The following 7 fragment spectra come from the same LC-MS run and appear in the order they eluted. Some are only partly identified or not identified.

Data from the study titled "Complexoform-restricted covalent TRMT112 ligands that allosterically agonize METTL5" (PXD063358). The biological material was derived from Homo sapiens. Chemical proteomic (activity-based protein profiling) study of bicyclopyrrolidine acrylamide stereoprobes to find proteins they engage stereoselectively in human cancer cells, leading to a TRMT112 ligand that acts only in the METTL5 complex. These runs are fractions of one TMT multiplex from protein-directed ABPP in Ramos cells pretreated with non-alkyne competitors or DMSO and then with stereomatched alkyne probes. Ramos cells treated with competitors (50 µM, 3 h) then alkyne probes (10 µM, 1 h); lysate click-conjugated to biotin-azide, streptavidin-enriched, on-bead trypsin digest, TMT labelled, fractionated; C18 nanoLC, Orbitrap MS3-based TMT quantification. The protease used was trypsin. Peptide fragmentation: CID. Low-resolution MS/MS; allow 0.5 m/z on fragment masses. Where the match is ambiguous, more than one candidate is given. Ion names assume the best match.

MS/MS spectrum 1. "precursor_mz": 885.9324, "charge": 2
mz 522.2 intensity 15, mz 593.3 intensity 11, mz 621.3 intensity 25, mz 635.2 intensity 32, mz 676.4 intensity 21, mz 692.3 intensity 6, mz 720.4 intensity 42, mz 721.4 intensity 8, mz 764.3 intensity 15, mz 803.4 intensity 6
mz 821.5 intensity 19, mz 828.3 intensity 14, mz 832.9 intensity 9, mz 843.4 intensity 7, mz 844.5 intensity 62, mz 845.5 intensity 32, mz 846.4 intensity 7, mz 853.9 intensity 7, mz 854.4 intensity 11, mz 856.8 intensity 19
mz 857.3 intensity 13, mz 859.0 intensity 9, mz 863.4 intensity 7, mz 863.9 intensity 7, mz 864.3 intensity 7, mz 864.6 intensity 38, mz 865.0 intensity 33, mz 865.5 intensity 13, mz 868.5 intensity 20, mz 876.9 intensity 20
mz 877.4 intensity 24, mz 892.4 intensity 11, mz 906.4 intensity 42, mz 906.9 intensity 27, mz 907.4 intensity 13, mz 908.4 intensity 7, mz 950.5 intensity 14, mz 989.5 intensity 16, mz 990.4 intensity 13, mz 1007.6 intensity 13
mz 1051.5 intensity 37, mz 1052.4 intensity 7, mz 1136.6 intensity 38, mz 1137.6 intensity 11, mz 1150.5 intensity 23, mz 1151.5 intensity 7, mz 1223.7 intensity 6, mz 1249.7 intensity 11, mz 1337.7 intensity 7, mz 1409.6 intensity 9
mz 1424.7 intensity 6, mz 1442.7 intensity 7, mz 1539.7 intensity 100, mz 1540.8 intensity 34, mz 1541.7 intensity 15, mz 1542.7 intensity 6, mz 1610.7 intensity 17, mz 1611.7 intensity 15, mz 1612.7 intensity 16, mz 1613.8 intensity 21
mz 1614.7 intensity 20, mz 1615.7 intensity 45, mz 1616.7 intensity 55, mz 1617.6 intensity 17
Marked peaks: 635.2 (y6), 764.3 (y7), 863.4 (y8), 950.5 (y9), 1051.5 (y10), 1150.5 (y11), 1249.7 (y12), 1409.6 (y13), 522.2 (b2), 621.3 (b3), 720.4 (b4), 821.5 (b5), 908.4 (b6), 1007.6 (b7), 1136.6 (b8), 1223.7 (b9), 1337.7 (b10), 1424.7 (b11), 1539.7 (b12), 803.4 (b5-H2O), 989.5 (b7-H2O), 593.3 (a3), 692.3 (a4), 876.9 (parent-H2O 2+), 721.4 (b4 iso1), 990.4 (b7-H2O iso1), 1052.4 (y10 iso1), 1137.6 (b8 iso1), 1151.5 (y11 iso1), 1540.8 (b12 iso1)
Assignment: (+304.21)-GC(+57.02)VVTSVESNSN(+0.98)GR
Certainty: 0.98

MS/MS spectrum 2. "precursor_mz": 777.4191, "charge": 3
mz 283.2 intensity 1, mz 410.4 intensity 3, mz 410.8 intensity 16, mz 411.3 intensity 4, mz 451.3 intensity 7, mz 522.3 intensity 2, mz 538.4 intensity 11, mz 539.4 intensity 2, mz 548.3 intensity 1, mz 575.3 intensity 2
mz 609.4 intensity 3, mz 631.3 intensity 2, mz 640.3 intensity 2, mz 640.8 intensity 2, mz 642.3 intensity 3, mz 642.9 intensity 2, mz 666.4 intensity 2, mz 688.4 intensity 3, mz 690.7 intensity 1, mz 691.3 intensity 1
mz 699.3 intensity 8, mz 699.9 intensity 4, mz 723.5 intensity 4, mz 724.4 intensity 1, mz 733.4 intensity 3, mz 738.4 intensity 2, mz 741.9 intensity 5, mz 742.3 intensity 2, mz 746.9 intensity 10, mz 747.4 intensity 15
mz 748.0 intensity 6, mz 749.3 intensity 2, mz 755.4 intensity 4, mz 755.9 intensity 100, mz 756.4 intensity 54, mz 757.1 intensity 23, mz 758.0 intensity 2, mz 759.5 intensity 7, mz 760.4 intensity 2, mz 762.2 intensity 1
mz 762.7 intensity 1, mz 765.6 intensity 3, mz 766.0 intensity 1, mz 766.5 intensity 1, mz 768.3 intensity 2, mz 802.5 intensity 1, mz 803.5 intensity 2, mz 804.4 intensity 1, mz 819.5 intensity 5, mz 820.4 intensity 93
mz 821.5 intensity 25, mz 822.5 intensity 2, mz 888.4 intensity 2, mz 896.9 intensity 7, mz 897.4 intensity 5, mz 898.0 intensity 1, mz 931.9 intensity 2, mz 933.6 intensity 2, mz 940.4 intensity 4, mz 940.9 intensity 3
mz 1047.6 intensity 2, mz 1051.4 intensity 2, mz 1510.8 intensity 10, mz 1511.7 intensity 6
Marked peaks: 451.3 (y1), 538.4 (y2), 723.5 (y4), 820.4 (y5), 410.8 (y5 2+), 1047.6 (y7), 642.3 (b8 2+), 699.3 (b9 2+), 1510.8 (b10), 755.9 (b10 2+), 896.9 (b13 2+), 746.9 (b10-H2O 2+), 733.4 (a4), 539.4 (y2 iso1), 724.4 (y4 iso1), 821.5 (y5 iso1), 1511.7 (b10 iso1)
Assignment: K(+304.21)QAEETYENIPGQSK(+304.21)
Certainty: 0.75
Not ruled out: (+304.21)-KQAEETYENIPGQSK(+304.21), 0.20

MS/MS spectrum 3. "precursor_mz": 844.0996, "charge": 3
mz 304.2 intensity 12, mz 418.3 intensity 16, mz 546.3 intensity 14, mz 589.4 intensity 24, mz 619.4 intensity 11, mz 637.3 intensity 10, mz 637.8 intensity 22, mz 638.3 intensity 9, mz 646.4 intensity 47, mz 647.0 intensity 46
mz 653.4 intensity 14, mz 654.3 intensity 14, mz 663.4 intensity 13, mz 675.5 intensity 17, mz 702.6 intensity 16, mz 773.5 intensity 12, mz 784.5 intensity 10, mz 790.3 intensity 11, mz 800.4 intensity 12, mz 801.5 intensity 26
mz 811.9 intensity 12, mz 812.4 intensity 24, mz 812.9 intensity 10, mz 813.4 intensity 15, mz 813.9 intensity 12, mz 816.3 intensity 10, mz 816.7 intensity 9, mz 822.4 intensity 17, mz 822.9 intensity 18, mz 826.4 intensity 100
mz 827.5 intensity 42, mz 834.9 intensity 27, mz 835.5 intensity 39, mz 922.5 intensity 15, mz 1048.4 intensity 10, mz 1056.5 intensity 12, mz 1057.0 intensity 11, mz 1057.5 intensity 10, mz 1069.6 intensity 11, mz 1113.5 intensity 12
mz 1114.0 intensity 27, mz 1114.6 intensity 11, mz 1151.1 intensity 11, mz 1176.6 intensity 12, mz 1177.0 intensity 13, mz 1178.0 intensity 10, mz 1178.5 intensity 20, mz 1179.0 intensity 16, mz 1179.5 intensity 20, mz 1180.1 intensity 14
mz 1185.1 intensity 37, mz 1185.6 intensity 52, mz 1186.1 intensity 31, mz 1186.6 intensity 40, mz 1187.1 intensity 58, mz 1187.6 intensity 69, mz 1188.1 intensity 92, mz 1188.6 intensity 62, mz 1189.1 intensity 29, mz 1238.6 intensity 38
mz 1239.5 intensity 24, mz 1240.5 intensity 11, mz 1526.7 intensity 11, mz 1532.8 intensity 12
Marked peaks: 304.2 (y2), 646.4 (y8 2+), 1056.5 (y15 2+), 418.3 (b1), 546.3 (b2), 675.5 (b3), 835.5 (b4), 1238.6 (b8), 1114.0 (b14 2+), 1178.5 (b15 2+), 922.5 (y5 or b5), 1239.5 (b8 iso1)
Assignment: (+304.21)-LQEC(+57.02)SNSDQLQGK(+304.21)EER at M+1
Certainty: 0.98

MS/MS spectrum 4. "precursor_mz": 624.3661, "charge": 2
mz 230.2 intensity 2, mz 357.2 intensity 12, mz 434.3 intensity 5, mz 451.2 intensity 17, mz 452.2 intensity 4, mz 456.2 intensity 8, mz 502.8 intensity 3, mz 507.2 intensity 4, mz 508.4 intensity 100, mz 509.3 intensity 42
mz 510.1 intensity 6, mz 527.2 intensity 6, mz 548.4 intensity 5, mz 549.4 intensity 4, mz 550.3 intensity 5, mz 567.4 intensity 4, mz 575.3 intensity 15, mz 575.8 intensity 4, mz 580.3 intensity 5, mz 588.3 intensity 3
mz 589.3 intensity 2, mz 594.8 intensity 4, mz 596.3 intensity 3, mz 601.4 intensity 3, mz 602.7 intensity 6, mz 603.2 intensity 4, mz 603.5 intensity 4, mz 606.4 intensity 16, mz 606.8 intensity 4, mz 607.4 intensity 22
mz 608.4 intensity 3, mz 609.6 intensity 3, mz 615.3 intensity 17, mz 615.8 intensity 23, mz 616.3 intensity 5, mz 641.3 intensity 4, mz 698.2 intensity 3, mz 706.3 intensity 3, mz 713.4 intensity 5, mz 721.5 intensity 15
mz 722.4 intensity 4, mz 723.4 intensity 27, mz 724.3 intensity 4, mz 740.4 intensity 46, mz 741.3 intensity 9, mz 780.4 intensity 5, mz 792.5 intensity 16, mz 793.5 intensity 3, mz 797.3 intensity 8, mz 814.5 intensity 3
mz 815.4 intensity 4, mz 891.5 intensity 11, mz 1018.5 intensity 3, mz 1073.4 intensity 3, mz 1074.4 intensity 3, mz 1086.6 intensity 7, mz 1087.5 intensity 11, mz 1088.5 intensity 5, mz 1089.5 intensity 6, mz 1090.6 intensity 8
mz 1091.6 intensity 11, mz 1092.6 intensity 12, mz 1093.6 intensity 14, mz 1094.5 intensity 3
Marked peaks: 451.2 (y1), 508.4 (y2), 607.4 (y3), 721.5 (y4), 792.5 (y5), 891.5 (y6), 567.4 (y8 2+), 357.2 (b3), 456.2 (b4), 527.2 (b5), 641.3 (b6), 740.4 (b7), 797.3 (b8), 434.3 (y1-NH3), 723.4 (b7-NH3), 780.4 (b8-NH3), 615.3 (parent-H2O 2+), 452.2 (y1 iso1), 509.3 (y2 iso1), 608.4 (y3 iso1), 724.3 (b7-NH3 iso1), 741.3 (b7 iso1), 793.5 (y5 iso1)
Assignment: NEIVANVGK(+304.21)
Certainty: 0.99

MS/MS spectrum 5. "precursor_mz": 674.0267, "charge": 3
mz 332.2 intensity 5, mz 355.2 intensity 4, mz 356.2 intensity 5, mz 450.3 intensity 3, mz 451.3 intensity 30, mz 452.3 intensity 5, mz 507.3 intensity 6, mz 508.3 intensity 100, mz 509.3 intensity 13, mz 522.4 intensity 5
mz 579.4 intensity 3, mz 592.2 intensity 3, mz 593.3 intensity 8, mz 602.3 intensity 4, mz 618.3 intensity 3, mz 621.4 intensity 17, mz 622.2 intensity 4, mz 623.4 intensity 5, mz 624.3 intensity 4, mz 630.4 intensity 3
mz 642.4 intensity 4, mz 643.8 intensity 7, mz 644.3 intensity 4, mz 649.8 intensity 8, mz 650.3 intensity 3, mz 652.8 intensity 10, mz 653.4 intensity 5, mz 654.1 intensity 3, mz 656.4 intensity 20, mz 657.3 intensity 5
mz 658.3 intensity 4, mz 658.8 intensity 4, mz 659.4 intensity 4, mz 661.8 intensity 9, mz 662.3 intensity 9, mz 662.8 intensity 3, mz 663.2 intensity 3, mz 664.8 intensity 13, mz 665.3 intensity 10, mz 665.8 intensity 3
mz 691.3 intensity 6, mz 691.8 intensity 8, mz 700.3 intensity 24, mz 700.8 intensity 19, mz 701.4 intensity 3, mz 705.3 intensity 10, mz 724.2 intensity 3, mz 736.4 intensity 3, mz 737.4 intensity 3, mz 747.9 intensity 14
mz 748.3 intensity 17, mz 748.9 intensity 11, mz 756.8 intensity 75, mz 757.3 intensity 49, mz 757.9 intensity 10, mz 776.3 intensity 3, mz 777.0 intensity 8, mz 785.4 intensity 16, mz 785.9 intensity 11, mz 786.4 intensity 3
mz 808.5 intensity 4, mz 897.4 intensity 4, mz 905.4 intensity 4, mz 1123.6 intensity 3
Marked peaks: 451.3 (y1), 508.3 (y2), 621.4 (y3), 1123.6 (b10), 643.8 (b11 2+), 700.3 (b12 2+), 756.8 (b13 2+), 785.4 (b14 2+), 747.9 (b13-H2O 2+), 452.3 (y1 iso1), 509.3 (y2 iso1), 622.2 (y3 iso1)
Assignment: HLNQGTDEDIYLLGK(+304.21)
Certainty: 0.50

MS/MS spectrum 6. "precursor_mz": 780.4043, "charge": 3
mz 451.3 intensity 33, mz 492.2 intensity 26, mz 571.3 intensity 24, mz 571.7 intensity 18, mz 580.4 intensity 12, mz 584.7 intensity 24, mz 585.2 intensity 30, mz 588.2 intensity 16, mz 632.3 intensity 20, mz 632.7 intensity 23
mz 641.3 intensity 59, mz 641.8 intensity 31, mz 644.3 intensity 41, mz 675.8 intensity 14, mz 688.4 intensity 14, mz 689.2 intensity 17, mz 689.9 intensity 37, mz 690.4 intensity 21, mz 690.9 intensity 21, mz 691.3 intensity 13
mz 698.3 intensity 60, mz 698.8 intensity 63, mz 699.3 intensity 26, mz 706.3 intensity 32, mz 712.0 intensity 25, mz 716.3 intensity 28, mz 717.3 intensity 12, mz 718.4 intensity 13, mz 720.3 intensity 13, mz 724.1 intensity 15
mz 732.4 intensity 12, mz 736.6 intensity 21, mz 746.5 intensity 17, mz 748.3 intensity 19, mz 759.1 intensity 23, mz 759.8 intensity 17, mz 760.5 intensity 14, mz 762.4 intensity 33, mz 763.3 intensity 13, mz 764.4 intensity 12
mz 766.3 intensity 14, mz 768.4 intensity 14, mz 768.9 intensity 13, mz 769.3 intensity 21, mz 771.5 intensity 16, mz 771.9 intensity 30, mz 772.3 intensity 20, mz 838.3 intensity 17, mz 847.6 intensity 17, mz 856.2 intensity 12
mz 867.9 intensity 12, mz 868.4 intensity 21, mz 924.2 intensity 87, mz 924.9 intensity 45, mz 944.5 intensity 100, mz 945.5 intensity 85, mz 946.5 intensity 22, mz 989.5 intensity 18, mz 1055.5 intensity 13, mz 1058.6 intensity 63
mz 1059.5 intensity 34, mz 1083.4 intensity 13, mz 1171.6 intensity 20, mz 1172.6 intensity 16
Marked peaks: 492.2 (y4), 718.4 (y6), 847.6 (y7), 944.5 (y8), 1058.6 (y9), 1171.6 (y10), 688.4 (y12 2+), 748.3 (b4), 585.2 (b8 2+), 641.3 (b9 2+), 698.8 (b10 2+), 867.9 (b13 2+), 924.9 (b14 2+), 588.2 (y5-NH3), 1059.5 (y9 iso1), 1172.6 (y10 iso1)
Assignment: K(+304.21)GEESEGFLNPELLETSR
Certainty: 0.90
Not ruled out: (+304.21)-KGEESEGFLNPELLETSR, 0.05

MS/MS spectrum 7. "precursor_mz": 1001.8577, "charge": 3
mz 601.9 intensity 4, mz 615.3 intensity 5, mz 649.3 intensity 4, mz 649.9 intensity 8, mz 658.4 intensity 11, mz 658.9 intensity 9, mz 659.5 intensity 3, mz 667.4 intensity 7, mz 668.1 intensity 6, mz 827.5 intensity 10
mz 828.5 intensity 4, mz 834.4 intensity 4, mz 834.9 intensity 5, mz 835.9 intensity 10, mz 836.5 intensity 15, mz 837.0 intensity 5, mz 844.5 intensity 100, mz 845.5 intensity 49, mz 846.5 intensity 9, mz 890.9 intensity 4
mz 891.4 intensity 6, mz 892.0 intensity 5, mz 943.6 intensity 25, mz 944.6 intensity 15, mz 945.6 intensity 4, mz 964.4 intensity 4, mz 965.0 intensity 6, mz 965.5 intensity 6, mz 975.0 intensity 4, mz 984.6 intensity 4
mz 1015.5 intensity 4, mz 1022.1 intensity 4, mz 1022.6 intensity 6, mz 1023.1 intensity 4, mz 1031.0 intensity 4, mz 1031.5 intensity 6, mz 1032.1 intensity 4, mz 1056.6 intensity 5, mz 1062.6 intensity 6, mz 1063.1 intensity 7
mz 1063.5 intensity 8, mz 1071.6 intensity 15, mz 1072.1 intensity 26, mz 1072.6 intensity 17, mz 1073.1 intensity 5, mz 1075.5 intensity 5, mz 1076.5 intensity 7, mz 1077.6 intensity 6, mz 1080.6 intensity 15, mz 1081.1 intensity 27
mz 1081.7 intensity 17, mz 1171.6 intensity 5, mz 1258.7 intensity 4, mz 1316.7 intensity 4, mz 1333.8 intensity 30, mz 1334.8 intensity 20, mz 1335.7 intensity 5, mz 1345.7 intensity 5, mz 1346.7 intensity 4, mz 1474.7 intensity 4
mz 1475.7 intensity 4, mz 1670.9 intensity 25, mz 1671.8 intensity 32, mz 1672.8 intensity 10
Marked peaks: 844.5 (y7), 943.6 (y8), 1056.6 (y9), 1171.6 (y10), 1258.7 (y11), 1345.7 (y12), 1474.7 (y13), 1670.9 (y15), 835.9 (y15 2+), 1062.6 (b7), 1333.8 (b10), 667.4 (b10 2+), 1031.0 (b17 2+), 1080.6 (b18 2+), 1316.7 (b10-NH3), 1071.6 (b18-H2O 2+), 845.5 (y7 iso1), 944.6 (y8 iso1), 1334.8 (b10 iso1), 1346.7 (y12 iso1), 1475.7 (y13 iso1)
Assignment: TK(+304.21)VENGEGTIPVESSDIVPTWDGIR
Certainty: 0.90